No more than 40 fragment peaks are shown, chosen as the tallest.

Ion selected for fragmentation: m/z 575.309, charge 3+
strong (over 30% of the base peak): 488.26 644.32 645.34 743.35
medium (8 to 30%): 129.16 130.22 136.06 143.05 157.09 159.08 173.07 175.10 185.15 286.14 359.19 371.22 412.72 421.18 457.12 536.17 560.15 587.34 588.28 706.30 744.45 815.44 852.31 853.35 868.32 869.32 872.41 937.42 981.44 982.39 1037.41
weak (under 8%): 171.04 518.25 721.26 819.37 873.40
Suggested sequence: IGLGHSTWEVGVEIAR, probability 99%
Formula: C77H122N22O23; Calculated monoisotopic mass: 1722.9053 Da; Share of listed intensity explained: 64%; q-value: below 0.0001; Taxon: Trichodesmium erythraeum; Residues whose order the peaks leave open: I1-G2, G4-W8, I14-A15
Peaks accounted for: 143.05 [a2] | 157.09 [y1-H2O] | 159.08 [immonium W] | 171.04 [b2] | 175.10 [y1] | 359.19 [y3] | 488.26 [y4] | 587.34 [y5] | 588.28 [y5 isotope] | 644.32 [y6] | 645.34 [y6 isotope] | 721.26 [y13++] | 743.35 [y7] | 744.45 [y7 isotope] | 852.31 [b8] | 872.41 [y8] | 873.40 [y8 isotope] | 981.44 [b9]

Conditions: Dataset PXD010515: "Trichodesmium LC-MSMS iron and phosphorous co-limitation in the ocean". Species of origin: Trichodesmium erythraeum IMS101. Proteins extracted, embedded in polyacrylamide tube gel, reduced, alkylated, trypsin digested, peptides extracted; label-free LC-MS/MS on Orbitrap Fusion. Sample conditions: strain: IMS101. The digest was prepared with trypsin. Instrument | Orbitrap Fusion. Fragment tolerance: 0.5 m/z.